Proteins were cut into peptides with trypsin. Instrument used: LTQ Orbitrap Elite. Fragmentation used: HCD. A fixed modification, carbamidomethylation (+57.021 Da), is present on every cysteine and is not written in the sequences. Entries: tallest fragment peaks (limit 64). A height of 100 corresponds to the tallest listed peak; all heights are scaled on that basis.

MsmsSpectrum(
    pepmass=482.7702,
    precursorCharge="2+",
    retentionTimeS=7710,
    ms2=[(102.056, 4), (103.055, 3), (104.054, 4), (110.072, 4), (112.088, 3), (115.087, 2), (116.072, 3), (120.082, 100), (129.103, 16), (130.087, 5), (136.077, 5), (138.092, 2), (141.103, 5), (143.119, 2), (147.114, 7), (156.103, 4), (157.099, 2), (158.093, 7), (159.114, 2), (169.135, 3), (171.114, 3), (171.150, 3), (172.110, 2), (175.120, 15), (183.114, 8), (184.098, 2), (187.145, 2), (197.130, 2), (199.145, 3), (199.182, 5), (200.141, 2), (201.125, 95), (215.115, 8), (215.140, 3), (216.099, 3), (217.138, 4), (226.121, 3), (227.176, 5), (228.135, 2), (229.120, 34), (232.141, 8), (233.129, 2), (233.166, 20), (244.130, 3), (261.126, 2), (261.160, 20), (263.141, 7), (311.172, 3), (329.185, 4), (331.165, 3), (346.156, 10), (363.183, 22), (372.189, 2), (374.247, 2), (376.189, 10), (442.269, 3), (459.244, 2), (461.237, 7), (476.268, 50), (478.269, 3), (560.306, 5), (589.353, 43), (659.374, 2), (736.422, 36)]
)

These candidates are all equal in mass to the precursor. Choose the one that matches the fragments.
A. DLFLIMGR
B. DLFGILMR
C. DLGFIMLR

Best fit: A
b and y ions matched in the spectrum: 8 for A, 6 for B and 3 for C.

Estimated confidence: 99%
What each peak is:
* 104.05 = Imm-M
* 112.09 = Imm-R-NH3
* 120.08 = Imm-F
* 158.09 = y1-NH3
* 175.12 = y1
* 199.18 = internal LI-CO
* 201.13 = a2
* 215.12 = y2-NH3
* 227.18 = internal LI
* 229.12 = b2
* 232.14 = y2
* 346.16 = y3-NH3
* 363.18 = y3
* 374.25 = internal LFL
* 376.19 = b3
* 459.24 = y4-NH3
* 476.27 = y4
* 589.35 = y5
* 736.42 = y6
Further peaks fit a co-eluting peptide: LTNLLEVVVAENK, 3+, precursor 481.28. Ions: y1 147.11, b2 215.14, y2 261.16, b3 329.19, b4 442.27, y4 461.24, y5 560.31, y6 659.37